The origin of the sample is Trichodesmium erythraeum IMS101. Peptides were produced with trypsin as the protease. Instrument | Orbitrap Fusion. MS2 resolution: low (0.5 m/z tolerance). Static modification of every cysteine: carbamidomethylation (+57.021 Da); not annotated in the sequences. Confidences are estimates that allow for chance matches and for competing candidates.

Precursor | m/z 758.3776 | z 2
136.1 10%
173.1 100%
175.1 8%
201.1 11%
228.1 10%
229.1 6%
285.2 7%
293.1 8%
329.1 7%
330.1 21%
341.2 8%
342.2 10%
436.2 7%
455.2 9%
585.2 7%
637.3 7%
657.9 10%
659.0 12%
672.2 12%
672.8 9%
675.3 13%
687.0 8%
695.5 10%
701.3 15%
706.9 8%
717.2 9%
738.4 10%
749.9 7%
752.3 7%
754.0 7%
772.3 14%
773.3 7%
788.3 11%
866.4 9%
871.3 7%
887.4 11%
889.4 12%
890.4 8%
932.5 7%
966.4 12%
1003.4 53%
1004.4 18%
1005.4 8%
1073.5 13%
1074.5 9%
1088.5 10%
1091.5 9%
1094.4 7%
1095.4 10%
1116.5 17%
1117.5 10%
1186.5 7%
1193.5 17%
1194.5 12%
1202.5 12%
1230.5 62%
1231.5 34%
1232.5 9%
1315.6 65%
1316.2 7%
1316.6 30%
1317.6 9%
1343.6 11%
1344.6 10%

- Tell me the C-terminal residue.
  That is glycine (G).

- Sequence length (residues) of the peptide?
  14 amino acid residues.

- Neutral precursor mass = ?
  1514.741 Da. Working: subtract the proton mass 1.00728 from the m/z, then multiply by 2.

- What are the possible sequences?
  ERMEELTGGLNLPG (confidence 98%)

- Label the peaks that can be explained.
  173.1  y2
675.3  b5
788.3  b6
871.3  b7-H2O
889.4  b7
890.4  b7 isotope
1003.4  b9
1004.4  b9 isotope
1088.5  a10
1116.5  b10
1117.5  b10 isotope
1230.5  y12
1231.5  y12 isotope
1315.6  a12
1343.6  b12
1344.6  b12 isotope

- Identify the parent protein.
  Nucleoid-associated protein Tery_4027 (Tery_4027, Q10XH9), residues 121 to 134.

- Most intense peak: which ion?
  For m/z 173.1, the assignment is y2: the last 2 residues (PG), charge 1+.